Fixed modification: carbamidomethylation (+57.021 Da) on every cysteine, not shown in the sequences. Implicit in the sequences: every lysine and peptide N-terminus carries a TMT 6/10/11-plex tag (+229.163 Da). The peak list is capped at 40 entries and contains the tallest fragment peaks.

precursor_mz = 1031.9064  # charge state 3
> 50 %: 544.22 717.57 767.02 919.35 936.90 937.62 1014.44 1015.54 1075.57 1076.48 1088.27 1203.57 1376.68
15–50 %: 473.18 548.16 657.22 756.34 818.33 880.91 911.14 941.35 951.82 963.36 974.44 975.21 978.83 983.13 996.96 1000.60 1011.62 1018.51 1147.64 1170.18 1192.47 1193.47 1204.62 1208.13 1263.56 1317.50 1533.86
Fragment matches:
m/z 473.18: y5
m/z 544.22: y6
m/z 657.22: y7
m/z 756.34: y8
m/z 919.35: y9
m/z 936.90: b16-H2O²⁺
m/z 951.82: y21²⁺
m/z 963.36: b6-NH3
m/z 974.44: b17²⁺
m/z 1018.51: y10
m/z 1075.57: y11
m/z 1076.48: y11 iso1
m/z 1088.27: b20²⁺
m/z 1192.47: b8
m/z 1193.47: b8 iso1
m/z 1203.57: y13
m/z 1204.62: y13 iso1
m/z 1263.56: b9
m/z 1376.68: b10
Peptide call: CLNTFDLVALGVGSTLGAGVYVLAGAVAR [probable]
PTMs: only the fixed ones
Elemental formula: C136[13C]4H230N35[15N]O40S
Calculated mass: 3092.6895 Da
Intensity explained: 51%
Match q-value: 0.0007
From protein: High affinity cationic amino acid transporter 1 (SLC7A1, P30825)
Location: 31-59
Species: Homo sapiens
Residues the ladder does not order: C1-V8, G11-L16, G25-R29

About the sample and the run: Taxon: Homo sapiens. Sample conditions: material: cells (streptavidin-enriched proximity-labeled proteins); genotype: doxycycline-inducible AT1R-APEX overexpression; extract: biotin-streptavidin enrichment; method: TMT multiplexed labeling, Orbitrap. Digestion: trypsin. Fragmentation method: CID. Low-resolution MS/MS; allow 0.5 m/z on fragment masses.